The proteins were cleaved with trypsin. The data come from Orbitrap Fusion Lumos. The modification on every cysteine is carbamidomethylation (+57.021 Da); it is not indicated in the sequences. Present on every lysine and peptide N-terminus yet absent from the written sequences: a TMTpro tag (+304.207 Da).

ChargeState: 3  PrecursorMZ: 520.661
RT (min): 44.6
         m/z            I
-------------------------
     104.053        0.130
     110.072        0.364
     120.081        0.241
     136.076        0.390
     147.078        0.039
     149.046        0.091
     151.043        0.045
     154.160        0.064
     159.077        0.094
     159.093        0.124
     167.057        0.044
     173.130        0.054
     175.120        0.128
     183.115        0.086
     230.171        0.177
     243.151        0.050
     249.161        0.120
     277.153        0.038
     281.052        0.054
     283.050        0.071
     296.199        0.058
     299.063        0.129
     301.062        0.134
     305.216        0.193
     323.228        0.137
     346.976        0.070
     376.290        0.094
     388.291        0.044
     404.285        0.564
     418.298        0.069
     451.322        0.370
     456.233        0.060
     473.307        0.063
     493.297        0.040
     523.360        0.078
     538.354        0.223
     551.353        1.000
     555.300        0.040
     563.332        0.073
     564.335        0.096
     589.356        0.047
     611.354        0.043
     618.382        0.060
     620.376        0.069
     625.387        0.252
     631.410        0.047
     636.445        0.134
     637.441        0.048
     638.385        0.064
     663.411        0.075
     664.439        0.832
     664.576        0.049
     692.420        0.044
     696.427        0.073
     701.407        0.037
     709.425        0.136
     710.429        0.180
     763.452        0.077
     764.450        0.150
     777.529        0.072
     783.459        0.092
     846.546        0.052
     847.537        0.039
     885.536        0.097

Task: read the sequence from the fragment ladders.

A neutral mass of 1558.961 Da follows from the precursor at m/z 520.661 with charge 3+.

Here is the y series, read from the C-terminus and starting from water plus a proton (19.018):
y1 451.322: +432.304 = K(+304.21)
y2 538.354: +87.032 = S
y3 625.387: +87.033 = S
y4 696.427: +71.040 = A
y5 783.459: +87.032 = S
Between the last y ion and the whole peptide (MH+): 776.51 = a gap (residues unknown)

b series, read from the N-terminus, starting from a proton (1.007):
b1 404.285: +403.278 = V with the terminal +304.21
b2 551.353: +147.068 = F
b3 664.439: +113.086 = L/I
b4 777.529: +113.090 = L/I

Spectrum assigned to VFLISASSK (calc. 1558.958 Da). The mass differences alone cannot distinguish L from I.

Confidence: 99%
Ion assignments: 120.081 (imm F) | 159.077 (internal SA) | 305.216 (whole tag) | 376.290 (a1) | 404.285 (b1) | 451.322 (y1) | 523.360 (a2) | 538.354 (y2) | 551.353 (b2) | 625.387 (y3) | 636.445 (a3) | 664.439 (b3) | 696.427 (y4) | 777.529 (b4) | 783.459 (y5) | 846.546 (b5-H2O)